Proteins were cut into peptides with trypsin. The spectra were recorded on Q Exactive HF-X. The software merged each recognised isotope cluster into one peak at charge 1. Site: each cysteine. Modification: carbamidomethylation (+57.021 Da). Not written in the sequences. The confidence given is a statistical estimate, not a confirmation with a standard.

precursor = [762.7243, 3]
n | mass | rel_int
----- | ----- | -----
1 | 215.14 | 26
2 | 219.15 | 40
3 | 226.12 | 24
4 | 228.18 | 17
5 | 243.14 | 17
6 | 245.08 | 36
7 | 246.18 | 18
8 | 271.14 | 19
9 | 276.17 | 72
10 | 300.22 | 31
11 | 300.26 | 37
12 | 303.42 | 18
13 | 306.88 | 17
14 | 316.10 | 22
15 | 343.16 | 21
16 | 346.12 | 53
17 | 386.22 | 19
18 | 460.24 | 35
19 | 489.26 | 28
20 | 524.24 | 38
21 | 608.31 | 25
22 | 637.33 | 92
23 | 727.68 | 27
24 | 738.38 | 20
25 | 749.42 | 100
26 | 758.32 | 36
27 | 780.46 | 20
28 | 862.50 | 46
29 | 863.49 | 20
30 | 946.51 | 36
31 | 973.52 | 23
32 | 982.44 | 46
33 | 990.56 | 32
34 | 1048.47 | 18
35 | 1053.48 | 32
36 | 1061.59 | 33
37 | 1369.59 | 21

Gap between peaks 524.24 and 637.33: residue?
Peak-to-peak difference 113.09; matches leucine or isoleucine (L/I), residue mass 113.08.

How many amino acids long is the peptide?
The peptide has 21 residues.

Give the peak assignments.
246.18 → y2 +VK
489.26 → y4 +NE
749.42 → y6 +FL
862.50 → y7 +I
990.56 → y8 +Q
1061.59 → y9 +A
524.24 → b5
637.33 → b6 +I
738.38 → b7 +T
982.44 → b9 +ED
1053.48 → b10 +A
973.52 → y8-NH3
215.14 → IT internal
245.08 → ED internal
343.16 → NEV internal
346.12 → TED internal

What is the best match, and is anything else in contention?
1. HTDGIITEDAATAQIFLNEVK (prob. 99%)

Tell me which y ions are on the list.
y2, y4, y6, y7, y8 and y9.

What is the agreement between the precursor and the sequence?
That is an error of -1.3 ppm, since the calculated m/z is 762.7253.